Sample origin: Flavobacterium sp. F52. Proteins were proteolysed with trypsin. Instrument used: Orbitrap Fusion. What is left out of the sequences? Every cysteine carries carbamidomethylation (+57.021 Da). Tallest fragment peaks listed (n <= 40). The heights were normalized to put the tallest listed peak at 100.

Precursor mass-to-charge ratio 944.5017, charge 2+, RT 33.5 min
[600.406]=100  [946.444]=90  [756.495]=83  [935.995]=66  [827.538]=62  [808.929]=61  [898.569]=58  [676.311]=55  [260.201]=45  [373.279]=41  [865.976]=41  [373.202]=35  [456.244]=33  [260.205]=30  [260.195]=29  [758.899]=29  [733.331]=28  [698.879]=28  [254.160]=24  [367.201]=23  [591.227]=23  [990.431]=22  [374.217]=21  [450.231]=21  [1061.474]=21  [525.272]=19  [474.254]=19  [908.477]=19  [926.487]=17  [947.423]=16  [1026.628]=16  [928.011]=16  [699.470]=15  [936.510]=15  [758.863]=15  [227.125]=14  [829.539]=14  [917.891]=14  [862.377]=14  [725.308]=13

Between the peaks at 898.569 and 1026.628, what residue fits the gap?
Spacing 128.059 -> glutamine (Q), residue mass 128.059.

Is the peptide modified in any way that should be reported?
No.

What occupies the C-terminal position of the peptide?
Lysine, i.e. K.

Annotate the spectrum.
260.195 (y2 +LK); 373.279 (y3 +I); 600.406 (y5 +NI); 699.470 (y6 +V); 756.495 (y7 +G); 827.538 (y8 +A); 898.569 (y9 +A); 1026.628 (y10 +Q); 808.929 (y16^2+); 373.202 (b4); 474.254 (b5 +T); 676.311 (b7 +SD); 733.331 (b8 +G); 862.377 (b9 +E); 990.431 (b10 +Q); 1061.474 (b11 +A); 698.879 (y14-18^2+); 456.244 (b5-18); 935.995 (p-17^2+)

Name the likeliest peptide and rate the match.
GTITTSDGEQAAGVNIILK, 0.99

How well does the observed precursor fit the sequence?
Using the theoretical m/z of 944.5047, one obtains an error of -3.2 ppm.